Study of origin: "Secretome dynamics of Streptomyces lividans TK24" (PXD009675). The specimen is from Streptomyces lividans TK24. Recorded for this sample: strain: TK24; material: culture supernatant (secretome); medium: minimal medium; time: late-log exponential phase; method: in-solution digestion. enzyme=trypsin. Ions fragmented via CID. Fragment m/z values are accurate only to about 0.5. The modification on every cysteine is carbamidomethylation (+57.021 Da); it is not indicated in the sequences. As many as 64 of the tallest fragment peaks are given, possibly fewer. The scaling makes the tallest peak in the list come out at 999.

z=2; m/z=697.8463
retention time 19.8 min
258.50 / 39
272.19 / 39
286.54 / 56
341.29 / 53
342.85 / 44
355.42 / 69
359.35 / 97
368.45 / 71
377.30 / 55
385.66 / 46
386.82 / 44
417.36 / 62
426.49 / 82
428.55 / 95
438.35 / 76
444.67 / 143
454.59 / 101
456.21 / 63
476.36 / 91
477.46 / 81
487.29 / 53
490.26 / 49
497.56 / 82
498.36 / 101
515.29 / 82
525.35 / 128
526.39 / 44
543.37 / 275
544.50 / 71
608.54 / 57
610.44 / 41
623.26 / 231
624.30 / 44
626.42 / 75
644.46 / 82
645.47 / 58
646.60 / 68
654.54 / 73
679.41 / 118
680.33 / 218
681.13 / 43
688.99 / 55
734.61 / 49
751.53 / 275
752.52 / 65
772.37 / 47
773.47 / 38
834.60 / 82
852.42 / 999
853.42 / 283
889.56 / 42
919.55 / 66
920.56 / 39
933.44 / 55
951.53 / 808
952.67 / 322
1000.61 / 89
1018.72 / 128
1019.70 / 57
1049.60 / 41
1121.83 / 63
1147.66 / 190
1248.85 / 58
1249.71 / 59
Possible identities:
1) ASDGLVTQM(ox)VETK (near certain)
Protein match: N-acetylmuramoyl-L-alanine amidase (SLIV_27125, A0ABM5R7J6); Position in protein: 350-362; Residues whose order the peaks leave open: A1-D3, G4-L5
Fragment assignments:
| m/z | ion |
|---|---|
| 359.35 | y3-18 |
| 377.30 | y3 |
| 426.49 | b5-18 |
| 476.36 | y4 |
| 515.29 | a6 |
| 525.35 | b6-18 |
| 526.39 | b6-18 M+1 |
| 543.37 | b6 |
| 544.50 | b6 M+1 |
| 623.26 | y5 |
| 624.30 | y5 M+1 |
| 626.42 | b7-18 |
| 644.46 | b7 |
| 688.99 | precursor-18^2+ |
| 751.53 | y6 |
| 752.52 | y6 M+1 |
| 772.37 | b8 |
| 834.60 | y7-18 |
| 852.42 | y7 |
| 853.42 | y7 M+1 |
| 919.55 | b9 |
| 920.56 | b9 M+1 |
| 933.44 | y8-18 |
| 951.53 | y8 |
| 952.67 | y8 M+1 |
| 1000.61 | b10-18 |
| 1018.72 | b10 |
| 1019.70 | b10 M+1 |
| 1121.83 | y10 |
| 1147.66 | b11 |
| 1248.85 | b12 |